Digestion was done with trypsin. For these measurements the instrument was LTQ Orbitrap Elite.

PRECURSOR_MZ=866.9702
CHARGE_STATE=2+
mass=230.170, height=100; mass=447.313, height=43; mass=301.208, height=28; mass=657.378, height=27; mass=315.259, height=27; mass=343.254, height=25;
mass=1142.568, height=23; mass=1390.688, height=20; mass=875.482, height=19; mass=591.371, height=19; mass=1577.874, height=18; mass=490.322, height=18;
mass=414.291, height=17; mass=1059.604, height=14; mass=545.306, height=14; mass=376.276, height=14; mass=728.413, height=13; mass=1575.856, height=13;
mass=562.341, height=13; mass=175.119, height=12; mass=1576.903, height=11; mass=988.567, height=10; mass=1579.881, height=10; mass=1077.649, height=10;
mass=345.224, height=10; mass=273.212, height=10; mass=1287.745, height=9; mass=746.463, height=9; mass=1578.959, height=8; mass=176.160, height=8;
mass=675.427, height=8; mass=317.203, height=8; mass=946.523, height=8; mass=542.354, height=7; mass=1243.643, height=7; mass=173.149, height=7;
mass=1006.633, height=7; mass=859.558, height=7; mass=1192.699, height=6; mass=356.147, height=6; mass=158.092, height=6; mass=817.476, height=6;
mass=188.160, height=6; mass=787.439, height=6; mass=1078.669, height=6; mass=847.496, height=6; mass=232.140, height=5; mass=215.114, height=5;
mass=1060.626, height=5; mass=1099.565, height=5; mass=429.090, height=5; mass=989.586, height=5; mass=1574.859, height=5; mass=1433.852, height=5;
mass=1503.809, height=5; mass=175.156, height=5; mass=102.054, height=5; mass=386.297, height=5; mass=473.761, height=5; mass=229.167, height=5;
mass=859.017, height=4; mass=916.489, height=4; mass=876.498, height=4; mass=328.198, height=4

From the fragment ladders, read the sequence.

Given a precursor m/z of 866.9702 and a charge of 2+, the neutral mass equals 1731.926 Da.

From a start of water plus a proton (19.018), the y ions read from the C-terminal end:
y1 175.119: +156.101 = R
y2 232.140: +57.021 = G
y3 345.224: +113.084 = L/I
y5 545.306: +200.082 = a gap, perhaps A + E
y7 787.439: +242.133 = a gap, perhaps E + L/I
y8 916.489: +129.050 = E
y10 1142.568: +226.079 = a gap, perhaps E + P
y12 1390.688: +248.120 = a gap, perhaps F + T
From the last y ion up to MH+: 342.25 = L/I with the terminal +229.16

The b ions, taken from the N-terminus, build up from a proton (1.007):
b1 343.254: +342.247 = L/I with the terminal +229.16
b2 490.322: +147.068 = F
b3 591.371: +101.049 = T
b5 817.476: +226.105 = a gap, perhaps E + P
b6 946.523: +129.047 = E
b7 1059.604: +113.081 = L/I

Joining the ladders at b 1059.604 and y 545.306: 129.03 = E

These singly charged ions give only part of the sequence: (+229.16)-LFT{226.105}ELE{200.082}LGR. Each L may be isoleucine.

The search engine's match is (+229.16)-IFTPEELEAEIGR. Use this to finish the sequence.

226.105: PE, 226.095 by calculation
200.082: AE, 200.080 by calculation
Peptide mass: 1731.925 Da (calculated).

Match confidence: very high
Labelled peaks: E immonium = 102.054 | y1-17 = 158.092 | y1 = 175.119 | y2-17 = 215.114 | tag ion = 230.170 | y2 = 232.140 | a1 = 315.259 | y3-17 = 328.198 | b1 = 343.254 | y3 = 345.224 | int(PEE) = 356.147 | b2 = 490.322 | y5 = 545.306 | b3 = 591.371 | y7 = 787.439 | b5 = 817.476 | y8 = 916.489 | b6 = 946.523 | b7 = 1059.604 | y10 = 1142.568 | y12 = 1390.688